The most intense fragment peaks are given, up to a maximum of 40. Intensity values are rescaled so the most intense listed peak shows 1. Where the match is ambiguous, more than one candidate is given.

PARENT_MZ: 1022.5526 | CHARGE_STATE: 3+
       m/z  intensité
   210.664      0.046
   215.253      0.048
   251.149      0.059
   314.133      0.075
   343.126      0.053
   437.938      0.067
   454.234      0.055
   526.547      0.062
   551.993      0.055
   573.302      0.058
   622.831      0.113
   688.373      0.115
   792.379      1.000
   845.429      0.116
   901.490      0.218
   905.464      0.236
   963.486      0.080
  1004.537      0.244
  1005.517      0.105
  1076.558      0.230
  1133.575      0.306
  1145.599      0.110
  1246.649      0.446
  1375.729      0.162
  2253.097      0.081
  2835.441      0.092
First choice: HLIEEQNVISVITETLLEVLPEYLDR (highly likely)
Modifications: none
Formula: C138H225N33O45
Calculated mass: 3064.6332 Da
Precursor mass error: +0.9 ppm
Explained intensity: 83%
Backbone bonds with an ion: 9 of 25
From protein: E3 ubiquitin-protein ligase UBR1 (UBR1, Q8IWV7)
Protein positions: 430-455
Species: Homo sapiens
Neutral mass: 3064.636 Da
Order not fixed by the main ion series: H1-L2, I3-V8, S10-I12, T13-L16, P21-R26
Peak identities:
- 251.15: b2
- 573.30: b10-18(2+)
- 622.83: b11-18(2+)
- 688.37: b12(2+)
- 792.38: y6
- 845.43: b15-17(2+)
- 901.49: b16-18(2+)
- 905.46: y7
- 963.49: b8
- 1004.54: y8
- 1076.56: b9
- 1133.58: y9
- 1145.60: b10-18
- 1246.65: y10
- 1375.73: b12

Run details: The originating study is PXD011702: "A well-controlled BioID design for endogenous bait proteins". The sample was taken from Homo sapiens. Experimental condition: strain: HCT116; material: cells; treatment: doxorubicin and biotin; dose: doxorubicin 1 µM; biotin 50 µM; time: 24 h; medium: McCoy's 5A with dialyzed FBS; extract: streptavidin enrichment of biotinylated proteins. Protease: trypsin. Measurements were performed with Q Exactive as the instrument. Note that fragments of known charge are reported as if singly charged.